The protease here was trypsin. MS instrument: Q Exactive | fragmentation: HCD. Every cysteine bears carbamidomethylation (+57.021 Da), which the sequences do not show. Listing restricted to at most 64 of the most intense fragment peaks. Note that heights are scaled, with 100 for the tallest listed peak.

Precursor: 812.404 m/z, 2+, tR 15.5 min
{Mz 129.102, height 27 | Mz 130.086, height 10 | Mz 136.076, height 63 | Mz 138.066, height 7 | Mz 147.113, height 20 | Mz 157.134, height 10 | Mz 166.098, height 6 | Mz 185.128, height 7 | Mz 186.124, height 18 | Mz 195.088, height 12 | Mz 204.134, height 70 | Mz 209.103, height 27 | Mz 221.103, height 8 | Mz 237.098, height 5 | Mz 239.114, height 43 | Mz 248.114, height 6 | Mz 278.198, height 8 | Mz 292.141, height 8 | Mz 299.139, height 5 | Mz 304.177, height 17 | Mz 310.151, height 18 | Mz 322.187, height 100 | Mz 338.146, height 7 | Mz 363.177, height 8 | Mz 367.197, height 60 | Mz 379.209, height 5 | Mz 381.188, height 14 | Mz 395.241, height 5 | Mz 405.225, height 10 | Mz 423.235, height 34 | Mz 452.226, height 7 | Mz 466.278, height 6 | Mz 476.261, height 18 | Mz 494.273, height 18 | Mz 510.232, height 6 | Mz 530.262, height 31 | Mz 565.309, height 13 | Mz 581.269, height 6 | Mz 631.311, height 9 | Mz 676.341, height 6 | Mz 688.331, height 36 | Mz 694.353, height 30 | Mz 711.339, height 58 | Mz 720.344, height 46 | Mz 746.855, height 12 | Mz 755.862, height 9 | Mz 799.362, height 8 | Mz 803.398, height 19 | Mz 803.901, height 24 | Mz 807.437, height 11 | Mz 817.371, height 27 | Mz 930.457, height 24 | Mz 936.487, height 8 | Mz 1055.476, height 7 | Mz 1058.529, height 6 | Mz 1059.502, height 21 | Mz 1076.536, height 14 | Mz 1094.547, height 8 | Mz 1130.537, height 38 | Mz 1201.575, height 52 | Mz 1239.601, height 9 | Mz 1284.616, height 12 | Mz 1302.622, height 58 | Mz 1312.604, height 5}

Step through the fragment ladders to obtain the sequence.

Precursor: m/z 812.404; charge: 2+; neutral mass: 1622.793 Da.

Starting from water plus a proton (19.018), the y series reads from the C-terminus:
y1 147.113: +128.095 = K
y2 204.134: +57.021 = G
y3 367.197: +163.063 = Y
y4 530.262: +163.065 = Y
y5 631.311: +101.049 = T
y6 688.331: +57.020 = G
y7 817.371: +129.040 = E
y8 930.457: +113.086 = L/I
y9 1059.502: +129.045 = E
y10 1130.537: +71.035 = A
y11 1201.575: +71.038 = A
y12 1302.622: +101.047 = T
Spacing between the final y ion and MH+: 321.18 = unidentified residues

b series (read from the N-terminus; start 1.007, a proton):
b2 185.128: +184.121 = a gap (could be A + L/I, in either order)
b3 322.187: +137.059 = H
b4 423.235: +101.048 = T
b5 494.273: +71.038 = A
b6 565.309: +71.036 = A
b7 694.353: +129.044 = E
b8 807.437: +113.084 = L/I
b9 936.487: +129.050 = E
b11 1094.547: +158.060 = a gap (could be A + S, or G + T, in either order)

Together the steps give <184.121>HTAAELEGTYYGK, with each open stretch written as its mass. L = Leu or Ile.

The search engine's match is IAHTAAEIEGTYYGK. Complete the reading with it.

IA weighs 184.121, for the gap of 184.121.
Total: 1622.794 Da calculated, 1622.793 Da from the precursor.

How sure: 99%
Peak labels:
ion	m/z
b3+	322.187
y2+	204.134
immonium Y	136.076
y3+	367.197
y12+	1302.622
y13-H2O++	711.339
y11+	1201.575
y13++	720.344
int HT	239.114
y10+	1130.537
y6+	688.331
b4+	423.235
y4+	530.262
b7+	694.353
y1-H2O+	129.102
int AH	209.103
y7+	817.371
p-H2O++ M+1	803.901
y8+	930.457
y9+	1059.502
y1+	147.113
p-H2O++	803.398
y2-H2O+	186.124
b5-H2O+	476.261
b5+	494.273
int AHT	310.151
b3-H2O+	304.177
b11-H2O+	1076.536
int AHTA	381.188
b6+	565.309
y14-H2O++	746.855
y12-H2O+	1284.616
b8+	807.437
y1-NH3+	130.086
b4-H2O+	405.225
a2+	157.134
y14++	755.862
y5+	631.311
b12-H2O+	1239.601
b9+	936.487
int AHT-H2O	292.141
b11+	1094.547
int HT-H2O	221.103
y7-H2O+	799.362
b2+	185.128
a5+	466.278
b7-H2O+	676.341
a4+	395.241